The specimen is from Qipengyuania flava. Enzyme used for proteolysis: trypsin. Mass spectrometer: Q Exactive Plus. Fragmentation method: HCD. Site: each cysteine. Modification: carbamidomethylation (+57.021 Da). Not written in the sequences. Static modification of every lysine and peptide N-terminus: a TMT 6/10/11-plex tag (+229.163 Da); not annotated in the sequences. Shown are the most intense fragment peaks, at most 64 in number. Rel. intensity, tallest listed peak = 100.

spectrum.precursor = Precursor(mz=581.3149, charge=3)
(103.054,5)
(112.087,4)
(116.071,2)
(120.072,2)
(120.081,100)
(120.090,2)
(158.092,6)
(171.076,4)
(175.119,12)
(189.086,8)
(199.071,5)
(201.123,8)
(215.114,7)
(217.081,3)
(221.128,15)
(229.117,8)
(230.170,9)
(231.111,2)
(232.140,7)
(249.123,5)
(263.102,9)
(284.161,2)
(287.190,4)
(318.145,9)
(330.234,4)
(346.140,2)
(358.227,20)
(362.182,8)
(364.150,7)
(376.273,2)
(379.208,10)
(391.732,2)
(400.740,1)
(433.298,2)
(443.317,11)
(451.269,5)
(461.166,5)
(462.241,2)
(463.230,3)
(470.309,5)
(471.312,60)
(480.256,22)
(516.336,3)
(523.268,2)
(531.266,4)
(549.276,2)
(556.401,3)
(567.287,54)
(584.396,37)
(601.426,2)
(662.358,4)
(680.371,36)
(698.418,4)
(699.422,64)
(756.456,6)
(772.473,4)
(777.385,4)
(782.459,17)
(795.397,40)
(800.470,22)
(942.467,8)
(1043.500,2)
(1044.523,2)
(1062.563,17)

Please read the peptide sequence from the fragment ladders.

At charge 3+, a precursor m/z of 581.3149 gives a neutral mass of 1740.923 Da.

The y series is read from the C-terminus and starts from water plus a proton (19.018):
y1 175.119: +156.101 = R
y2 232.140: +57.021 = G
y3 379.208: +147.068 = F
y4 480.256: +101.048 = T
y5 567.287: +87.031 = S
y6 680.371: +113.084 = L/I
y7 795.397: +115.026 = D
y8 942.467: +147.070 = F
MH+ minus the last y ion: 799.46 = a gap of unknown composition

b series, N-terminal end first, starting from the mass of a proton (1.007):
b1 287.190: +286.183 = G with the terminal +229.16
b2 358.227: +71.037 = A
b3 471.312: +113.085 = L/I
b4 584.396: +113.084 = L/I
b5 699.422: +115.026 = D
b6 800.470: +101.048 = T
b8 1062.563: +262.093 = maybe D + F, or M + M; order not shown

For the matched peptide, GALLDTFDLSTFGR, the calculated mass is 1740.925 Da. Note that the steps do not separate L from I.

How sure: 99%
Fragment matches: {"y1": 175.119, "y2": 232.140, "y3": 379.208, "y4": 480.256, "y5": 567.287, "y6": 680.371, "y7": 795.397, "y8": 942.467, "b1": 287.190, "b2": 358.227, "b3": 471.312, "b4": 584.396, "b5": 699.422, "b6": 800.470, "b8": 1062.563, "y1-NH3": 158.092, "y2-NH3": 215.114, "y3-NH3": 362.182, "y4-H2O": 462.241, "y4-NH3": 463.230, "y5-H2O": 549.276, "y6-H2O": 662.358, "y7-H2O": 777.385, "b6-H2O": 782.459, "a2": 330.234, "a3": 443.317, "a4": 556.401, "a6": 772.473, "internal ST-H2O": 171.076, "internal ST": 189.086, "internal DT-H2O": 199.071, "internal LS": 201.123, "internal DT": 217.081, "internal TF-CO": 221.128, "internal LD": 229.117, "internal TF-H2O": 231.111, "internal TF": 249.123, "internal FD": 263.102, "internal DTF-H2O": 346.140, "internal DTF": 364.150, "immonium R-NH3": 112.087, "immonium F": 120.081, "cleaved tag": 230.170}